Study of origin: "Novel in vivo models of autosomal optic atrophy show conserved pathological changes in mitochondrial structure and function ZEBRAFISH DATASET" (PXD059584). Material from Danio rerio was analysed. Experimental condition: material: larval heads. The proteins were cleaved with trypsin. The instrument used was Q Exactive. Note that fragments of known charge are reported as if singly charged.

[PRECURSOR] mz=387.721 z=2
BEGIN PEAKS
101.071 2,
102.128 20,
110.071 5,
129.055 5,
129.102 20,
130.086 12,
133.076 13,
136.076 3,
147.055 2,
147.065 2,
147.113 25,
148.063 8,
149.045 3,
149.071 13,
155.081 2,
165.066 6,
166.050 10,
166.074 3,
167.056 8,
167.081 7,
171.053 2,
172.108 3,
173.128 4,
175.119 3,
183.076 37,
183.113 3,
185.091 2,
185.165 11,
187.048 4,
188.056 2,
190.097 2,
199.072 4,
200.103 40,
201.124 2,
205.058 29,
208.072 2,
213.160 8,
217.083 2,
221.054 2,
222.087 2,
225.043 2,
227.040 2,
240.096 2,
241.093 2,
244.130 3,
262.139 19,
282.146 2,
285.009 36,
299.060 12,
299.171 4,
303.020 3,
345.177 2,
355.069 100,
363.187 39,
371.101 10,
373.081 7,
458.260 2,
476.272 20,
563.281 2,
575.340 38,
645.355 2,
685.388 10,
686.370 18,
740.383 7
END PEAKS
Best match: AQVITDK, probability 98%
Modifications: none
Calculated mass: 773.4283 Da
Share of listed intensity explained: 47%
Bond coverage: 5 of 6
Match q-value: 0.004
Organism: Danio rerio
Neutral mass: 773.427 Da
Peak identities: 101.071: immonium Q | 129.102: y1-H2O | 130.086: y1-NH3 | 147.113: y1 | 172.108: a2 | 183.076: b2-NH3 | 185.165: internal-VI-CO | 199.072: internal-TD-H2O | 200.103: b2 | 213.160: internal-VI | 217.083: internal-TD | 244.130: y2-H2O | 262.139: y2 | 282.146: b3-NH3 | 299.171: b3 | 345.177: y3-H2O | 363.187: y3 | 458.260: y4-H2O | 476.272: y4 | 575.340: y5 | 685.388: y6-H2O | 686.370: y6-NH3